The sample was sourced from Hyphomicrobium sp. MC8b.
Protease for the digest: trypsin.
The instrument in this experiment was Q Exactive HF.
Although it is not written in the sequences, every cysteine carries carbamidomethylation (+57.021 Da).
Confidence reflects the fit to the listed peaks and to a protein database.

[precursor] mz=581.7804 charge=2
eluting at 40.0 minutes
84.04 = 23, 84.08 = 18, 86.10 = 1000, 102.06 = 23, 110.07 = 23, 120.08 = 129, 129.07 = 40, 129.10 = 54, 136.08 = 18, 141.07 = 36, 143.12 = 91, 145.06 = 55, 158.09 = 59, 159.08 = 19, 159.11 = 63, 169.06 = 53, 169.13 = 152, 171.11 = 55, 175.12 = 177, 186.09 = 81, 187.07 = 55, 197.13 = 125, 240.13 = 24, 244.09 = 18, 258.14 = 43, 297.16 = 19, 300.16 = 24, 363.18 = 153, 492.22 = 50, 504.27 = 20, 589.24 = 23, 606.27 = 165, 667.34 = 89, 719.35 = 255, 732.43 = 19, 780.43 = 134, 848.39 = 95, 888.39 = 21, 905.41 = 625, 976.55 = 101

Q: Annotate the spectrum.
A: imm E-H2O = 84.04, imm L/I = 86.10, imm E = 102.06, internal GI-CO = 143.12, b(2) = 145.06, y(1)-NH3 = 158.09, internal GE-CO = 159.08, internal GE-H2O = 169.06, internal GI = 171.11, y(1) = 175.12, internal GE = 187.07, b(3)-H2O = 240.13, internal NE = 244.09, b(3) = 258.14, b(4)-H2O = 297.16, internal IGE = 300.16, y(3) = 363.18, y(4) = 492.22, y(5)-NH3 = 589.24, y(5) = 606.27, y(6) = 719.35, y(7) = 848.39, y(8)-NH3 = 888.39, y(8) = 905.41

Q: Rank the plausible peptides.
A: SGIGELNEGMR
Match confidence: high, 99%

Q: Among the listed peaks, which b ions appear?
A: b2 and b3.